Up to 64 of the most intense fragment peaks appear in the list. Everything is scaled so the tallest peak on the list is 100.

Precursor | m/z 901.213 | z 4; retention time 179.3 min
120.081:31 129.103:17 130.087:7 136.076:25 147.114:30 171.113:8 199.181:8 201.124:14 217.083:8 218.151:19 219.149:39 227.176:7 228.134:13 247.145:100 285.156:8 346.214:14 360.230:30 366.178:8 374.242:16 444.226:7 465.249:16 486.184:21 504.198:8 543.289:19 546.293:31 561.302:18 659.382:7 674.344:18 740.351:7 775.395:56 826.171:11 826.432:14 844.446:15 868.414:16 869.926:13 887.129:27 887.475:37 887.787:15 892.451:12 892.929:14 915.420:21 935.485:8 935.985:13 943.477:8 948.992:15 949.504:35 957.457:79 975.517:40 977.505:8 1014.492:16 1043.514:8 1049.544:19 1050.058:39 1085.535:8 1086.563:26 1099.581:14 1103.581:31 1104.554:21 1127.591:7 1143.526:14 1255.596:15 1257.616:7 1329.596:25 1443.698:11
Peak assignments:
147.114 → y1
218.151 → y2
374.242 → y4
546.293 → y6
674.344 → y7
775.395 → y8
975.517 → y10
1103.581 → y11
1099.581 → y22²⁺
247.145 → b2
346.214 → b3
561.302 → b5
1014.492 → b10
1085.535 → b11
935.485 → b18²⁺
129.103 → y1-H2O
130.087 → y1-NH3
201.124 → y2-NH3
1086.563 → y11-NH3
943.477 → y19-NH3²⁺
543.289 → b5-H2O
219.149 → a2
171.113 → int VA
217.083 → int DT
228.134 → int VQ
285.156 → int VQG
120.081 → imm. F
136.076 → imm. Y
935.985 → b18²⁺ M+1
Ranking:
#1 VFVTNPDGSPAYRVPVAVQGEDTVQSLTQGDGVAK (90%)
Calculated mass: 3600.8060 Da; Share of listed intensity explained: 52%; Cleavages seen: 15 of 34; From protein: Complement C3 (C3, P01024); Protein positions: 374-408; Organism: Homo sapiens; Neutral mass: 3600.823 Da; Order taken from the database: V1-F2, T4-N5, P6-P10, Y12-R13, V14-V18, Q19-V24, S26-L27, G30-D31, G32-V33

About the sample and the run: Organism: Homo sapiens. Experimental condition: material: colorectal tissue, microdissected cells (FFPE); clinical group: normal mucosa. Which fragmentation method? HCD.